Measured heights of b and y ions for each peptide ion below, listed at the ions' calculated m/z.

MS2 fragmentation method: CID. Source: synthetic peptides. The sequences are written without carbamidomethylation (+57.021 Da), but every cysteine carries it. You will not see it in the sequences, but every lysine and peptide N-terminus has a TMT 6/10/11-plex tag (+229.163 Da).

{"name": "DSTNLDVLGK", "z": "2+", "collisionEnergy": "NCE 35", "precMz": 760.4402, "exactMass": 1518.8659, "mzs": [345.197, 376.276, 432.229, 433.297, 533.277, 546.381, 588.345, 645.450, 647.320, 873.561, 875.431, 974.499, 987.604, 1087.583, 1088.651, 1144.605, 1175.683], "intensities": [310, 699, 80, 280, 80, 320, 50, 949, 320, 220, 999, 280, 150, 250, 160, 320, 230], "assignment": ["b1", "y1", "b2", "y2", "b3", "y3", "y9++", "y4", "b4", "y6", "b6", "b7", "y7", "b8", "y8", "b9", "y9"]}

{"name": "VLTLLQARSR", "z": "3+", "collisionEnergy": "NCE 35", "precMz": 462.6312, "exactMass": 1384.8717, "mzs": [175.119, 245.148, 262.151, 309.178, 329.239, 365.720, 418.252, 422.262, 442.323, 472.785, 489.289, 529.327, 543.370, 562.871, 606.387, 617.348, 656.454, 730.432, 769.539, 897.597], "intensities": [125, 83, 146, 62, 166, 146, 42, 62, 229, 562, 146, 250, 624, 375, 250, 250, 999, 62, 229, 21], "assignment": ["y1", "y4++", "y2", "y5++", "b1", "y6++", "y3", "y7++", "b2", "y8++", "y4", "y9++", "b3", "b8++", "b9++", "y5", "b4", "y6", "b5", "b6"]}

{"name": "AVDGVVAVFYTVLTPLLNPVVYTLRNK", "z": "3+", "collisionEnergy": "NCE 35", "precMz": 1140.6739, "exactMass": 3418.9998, "mzs": [376.276, 400.276, 430.779, 490.319, 512.311, 515.303, 561.845, 572.324, 646.420, 659.906, 671.393, 716.927, 759.504, 770.461, 773.469, 830.011, 841.498, 860.552, 878.538, 929.062, 940.567, 985.604, 1023.615, 1035.138, 1085.662, 1087.635, 1122.683, 1167.193, 1221.752, 1240.728, 1250.698, 1290.262, 1318.804, 1325.780, 1351.746, 1375.315, 1432.847, 1450.814, 1453.359, 1465.851, 1510.873, 1522.873, 1545.931, 1560.407, 1563.898, 1659.016, 1664.946, 1756.068, 1857.116, 1875.083, 1970.200, 1988.167], "intensities": [120, 40, 10, 70, 30, 300, 20, 100, 20, 110, 310, 360, 80, 210, 110, 20, 420, 120, 699, 360, 699, 340, 160, 170, 250, 380, 599, 110, 40, 260, 200, 260, 380, 270, 100, 300, 500, 60, 709, 90, 190, 70, 150, 70, 170, 70, 120, 999, 300, 10, 160, 10], "assignment": ["y1", "b2", "y5++", "y2", "y6++", "b3", "y7++", "b4", "y3", "y9++", "b5", "y10++", "y4", "b6", "y11++", "y12++", "b7", "y5", "y13++", "y14++", "b8", "y15++", "y6", "y16++", "y17++", "b9", "y7", "y18++", "y8", "y19++", "b10", "y20++", "y9", "y21++", "b11", "y22++", "y10", "b12", "y24++", "b25++", "y25++", "b26++", "y11", "y26++", "b13", "y12", "b14", "y13", "y14", "b16", "y15", "b17"]}

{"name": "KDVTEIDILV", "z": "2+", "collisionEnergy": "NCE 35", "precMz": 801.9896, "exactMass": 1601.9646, "mzs": [516.310, 572.853, 630.366, 686.908, 702.455, 743.450, 1031.614, 1144.698, 1259.725, 1372.809], "intensities": [50, 70, 999, 949, 40, 769, 10, 20, 10, 10], "assignment": ["b5++", "b6++", "b7++", "b8++", "b2", "b9++", "b5", "b6", "b7", "b8"]}

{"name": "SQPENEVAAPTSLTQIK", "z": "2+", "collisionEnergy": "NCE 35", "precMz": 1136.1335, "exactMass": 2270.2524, "mzs": [376.276, 445.261, 489.360, 542.314, 617.418, 671.356, 718.466, 785.399, 831.550, 914.442, 918.582, 978.036, 1013.510, 1019.630, 1084.547, 1116.683, 1155.584, 1187.720, 1258.757, 1353.685, 1357.825, 1440.717, 1486.868, 1553.801, 1600.911, 1654.849, 1782.907, 1827.006, 1895.991, 1955.065], "intensities": [130, 190, 100, 20, 80, 110, 170, 100, 60, 410, 80, 10, 400, 50, 619, 999, 669, 410, 420, 40, 230, 30, 80, 70, 110, 40, 70, 260, 100, 10], "assignment": ["y1", "b2", "y2", "b3", "y3", "b4", "y4", "b5", "y5", "b6", "y6", "y16++", "b7", "y7", "b8", "y8", "b9", "y9", "y10", "b11", "y11", "b12", "y12", "b13", "y13", "b14", "b15", "y15", "b16", "y16"]}

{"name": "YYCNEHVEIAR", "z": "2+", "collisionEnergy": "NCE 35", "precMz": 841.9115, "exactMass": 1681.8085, "mzs": [246.156, 359.240, 393.234, 488.283, 548.740, 556.297, 587.351, 598.274, 645.798, 662.795, 716.328, 719.337, 724.410, 754.856, 830.370, 853.453, 959.413, 967.496, 1096.472, 1127.526, 1195.540, 1290.590, 1324.583, 1437.667, 1508.704], "intensities": [10, 160, 290, 120, 609, 170, 100, 270, 50, 999, 120, 180, 669, 120, 100, 70, 659, 170, 240, 280, 140, 549, 240, 80, 170], "assignment": ["y2", "y3", "b1", "y4", "b6++", "b2", "y5", "b7++", "y10++", "b8++", "b3", "b9++", "y6", "b10++", "b4", "y7", "b5", "y8", "b6", "y9", "b7", "y10", "b8", "b9", "b10"]}

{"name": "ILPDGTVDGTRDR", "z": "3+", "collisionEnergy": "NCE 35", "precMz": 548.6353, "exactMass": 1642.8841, "mzs": [175.119, 290.146, 343.254, 456.338, 604.316, 651.326, 668.418, 719.343, 725.440, 735.393, 826.487, 1040.583], "intensities": [178, 44, 133, 289, 67, 67, 999, 22, 67, 777, 111, 377], "assignment": ["y1", "y2", "b1", "b2", "y5", "y12++", "b4", "y6", "b5", "b12++", "b6", "b8"]}